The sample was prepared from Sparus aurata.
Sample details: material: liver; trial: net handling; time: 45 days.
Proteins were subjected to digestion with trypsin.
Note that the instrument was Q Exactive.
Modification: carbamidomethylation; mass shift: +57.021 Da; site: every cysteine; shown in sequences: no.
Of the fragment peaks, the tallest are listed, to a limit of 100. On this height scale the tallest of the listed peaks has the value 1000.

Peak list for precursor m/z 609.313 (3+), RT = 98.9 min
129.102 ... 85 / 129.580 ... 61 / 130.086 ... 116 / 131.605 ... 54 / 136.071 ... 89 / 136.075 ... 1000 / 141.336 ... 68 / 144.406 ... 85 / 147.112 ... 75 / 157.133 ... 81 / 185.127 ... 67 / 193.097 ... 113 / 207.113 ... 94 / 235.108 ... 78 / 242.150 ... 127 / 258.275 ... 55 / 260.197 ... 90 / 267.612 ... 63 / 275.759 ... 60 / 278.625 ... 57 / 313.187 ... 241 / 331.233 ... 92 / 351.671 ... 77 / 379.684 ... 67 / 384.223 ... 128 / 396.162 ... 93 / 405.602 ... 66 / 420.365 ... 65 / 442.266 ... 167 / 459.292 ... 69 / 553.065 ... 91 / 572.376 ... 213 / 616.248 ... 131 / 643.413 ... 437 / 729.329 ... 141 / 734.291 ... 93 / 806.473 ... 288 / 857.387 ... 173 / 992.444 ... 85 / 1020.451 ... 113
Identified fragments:
y1-H2O 129.102
y1-NH3 130.086
Y immonium 136.075
y1 147.112
internal-IA-CO 157.133
internal-IA 185.127
internal-YA-CO 207.113
internal-YA 235.108
internal-LQ 242.150
y2 260.197
internal-ALQ 313.187
y3 331.233
internal-ALQA 384.223
b4 396.162
y4-NH3 442.266
y4 459.292
y5 572.376
b6 616.248
y6 643.413
b7 729.329
y7 806.473
b9 857.387
b10 1020.451
Assignment: GSNHYGIAGYYALQALK [firm]
Mods: none
Molecular formula: C84H124N22O24
Share of listed intensity explained: 77%
Bonds covered: 11 of 16
Source protein: Uncharacterized oxidoreductase YjmC-like (LOC115587339, A0A671UD72)